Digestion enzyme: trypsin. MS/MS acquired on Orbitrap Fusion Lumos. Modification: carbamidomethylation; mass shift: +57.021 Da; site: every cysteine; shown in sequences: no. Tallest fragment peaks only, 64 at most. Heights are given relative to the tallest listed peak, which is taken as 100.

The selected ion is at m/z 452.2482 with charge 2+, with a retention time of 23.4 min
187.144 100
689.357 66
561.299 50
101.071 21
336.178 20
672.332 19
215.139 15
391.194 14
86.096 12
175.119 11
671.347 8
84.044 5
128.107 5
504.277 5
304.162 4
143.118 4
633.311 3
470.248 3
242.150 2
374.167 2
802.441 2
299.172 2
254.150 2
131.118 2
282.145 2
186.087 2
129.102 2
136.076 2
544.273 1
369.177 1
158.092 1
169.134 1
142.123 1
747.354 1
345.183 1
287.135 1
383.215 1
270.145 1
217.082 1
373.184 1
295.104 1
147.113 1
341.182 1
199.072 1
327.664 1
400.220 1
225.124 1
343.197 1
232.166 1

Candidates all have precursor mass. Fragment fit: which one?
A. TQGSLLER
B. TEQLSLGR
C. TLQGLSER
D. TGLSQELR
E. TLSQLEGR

C - TLQGLSER. Looking at matched b and y ions, we get 5 for A, 2 for B, 11 for C, 2 for D and 5 for E.

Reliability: 99%
Fragment ions:
84.044: Imm-E-H2O
86.096: Imm-L/I
101.071: Imm-Q
158.092: y1-NH3
175.119: y1
186.087: QG internal
187.144: a2
199.072: SE-H2O internal
215.139: b2
217.082: SE internal
242.150: LQ internal
287.135: y2-NH3
299.172: LQG internal
304.162: y2
336.178: y6-H2O++
343.197: b3
345.183: y6++
373.184: y3-H2O
374.167: y3-NH3
391.194: y3
400.220: b4
504.277: y4
544.273: y5-NH3
561.299: y5
671.347: y6-H2O
672.332: y6-NH3
689.357: y6
802.441: y7